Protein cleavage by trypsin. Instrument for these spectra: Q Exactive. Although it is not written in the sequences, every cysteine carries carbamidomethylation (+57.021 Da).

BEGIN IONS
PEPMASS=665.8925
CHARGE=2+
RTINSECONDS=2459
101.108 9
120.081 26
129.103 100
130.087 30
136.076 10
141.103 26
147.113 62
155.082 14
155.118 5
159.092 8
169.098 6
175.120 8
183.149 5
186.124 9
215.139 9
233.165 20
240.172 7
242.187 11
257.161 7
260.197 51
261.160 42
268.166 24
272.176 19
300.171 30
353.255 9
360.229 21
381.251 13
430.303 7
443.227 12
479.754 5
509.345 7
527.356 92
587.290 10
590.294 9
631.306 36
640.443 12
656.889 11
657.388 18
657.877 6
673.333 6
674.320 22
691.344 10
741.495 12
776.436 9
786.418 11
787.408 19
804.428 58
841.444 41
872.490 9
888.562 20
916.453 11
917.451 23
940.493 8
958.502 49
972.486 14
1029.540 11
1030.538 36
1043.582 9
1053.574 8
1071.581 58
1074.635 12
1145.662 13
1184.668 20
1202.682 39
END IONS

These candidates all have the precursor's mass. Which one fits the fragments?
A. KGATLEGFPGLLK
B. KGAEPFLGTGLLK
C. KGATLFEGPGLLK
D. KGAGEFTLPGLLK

The answer is KGAGEFTLPGLLK, option D. b and y ions that find a matching peak: 14 for A, 12 for B, 14 for C and 19 for D.

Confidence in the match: confident, 99%
What each peak is:
101.11 → a1
120.08 → F immonium
129.10 → y1-H2O
130.09 → y1-NH3
147.11 → y1
155.08 → internal PG
169.10 → b2-NH3
186.12 → b2
215.14 → internal TL
242.19 → y2-H2O
257.16 → b3
260.20 → y2
268.17 → internal LPG
381.25 → internal LPGL
430.30 → y4
443.23 → b5
479.75 → b10++
527.36 → y5
590.29 → b6
640.44 → y6
656.89 → precursor-H2O++
673.33 → b7-H2O
674.32 → b7-NH3
691.34 → b7
741.50 → y7
776.44 → a8
786.42 → b8-H2O
787.41 → b8-NH3
804.43 → b8
888.56 → y8
940.49 → b10-H2O
958.50 → b10
1053.57 → b11-H2O
1071.58 → b11
1145.66 → y11
1184.67 → b12
1202.68 → y12